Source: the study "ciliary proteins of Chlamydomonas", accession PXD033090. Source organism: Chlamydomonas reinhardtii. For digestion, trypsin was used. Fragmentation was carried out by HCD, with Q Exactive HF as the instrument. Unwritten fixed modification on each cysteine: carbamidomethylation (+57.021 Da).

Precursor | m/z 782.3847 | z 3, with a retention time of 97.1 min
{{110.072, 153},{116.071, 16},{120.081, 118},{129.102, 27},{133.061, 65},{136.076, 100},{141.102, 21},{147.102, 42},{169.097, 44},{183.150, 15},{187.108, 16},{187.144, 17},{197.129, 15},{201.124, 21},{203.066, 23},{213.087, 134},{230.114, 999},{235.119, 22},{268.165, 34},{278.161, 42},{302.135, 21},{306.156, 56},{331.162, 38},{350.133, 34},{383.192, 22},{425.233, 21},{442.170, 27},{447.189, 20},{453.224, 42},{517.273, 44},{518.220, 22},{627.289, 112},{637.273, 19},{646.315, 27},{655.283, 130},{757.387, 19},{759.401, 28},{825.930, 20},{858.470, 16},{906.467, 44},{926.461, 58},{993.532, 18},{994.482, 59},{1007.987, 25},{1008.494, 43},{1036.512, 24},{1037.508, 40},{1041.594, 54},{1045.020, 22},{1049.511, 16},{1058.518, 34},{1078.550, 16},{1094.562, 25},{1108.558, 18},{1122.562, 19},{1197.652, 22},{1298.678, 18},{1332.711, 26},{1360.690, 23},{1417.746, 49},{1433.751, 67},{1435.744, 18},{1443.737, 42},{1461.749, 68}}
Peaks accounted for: 110.07 [Imm-H], 120.08 [Imm-F], 133.06 [y1], 136.08 [Imm-Y], 141.10 [int. PA-CO], 169.10 [int. PA], 203.07 [b2], 213.09 [y2-NH3], 230.11 [y2], 235.12 [int. HP], 306.16 [int. PAH], 331.16 [y3], 350.13 [b3], 447.19 [b4], 453.22 [int. FPAH], 518.22 [b5], 627.29 [a6], 637.27 [b6-H2O], 655.28 [b6], 926.46 [b18^2+], 1007.99 [b19^2+], 1008.49 [b19^2+ M+1], 1049.51 [b20-H2O^2+], 1058.52 [b20^2+]
Assignment: SDFPAHPIEPRPPAPGGQYTPN (prob. 90%)
Elemental formula: C106H153N29O32; Matched intensity: 67%; Bond coverage: 9 of 21; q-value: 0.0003; From protein: Uncharacterized protein (CHLRE_14g613550v5, A0A2K3CXE3); Location: 206-227; Organism: Chlamydomonas reinhardtii; Precursor neutral mass: 2344.132 Da; Peptide ends: one end was not made by the enzyme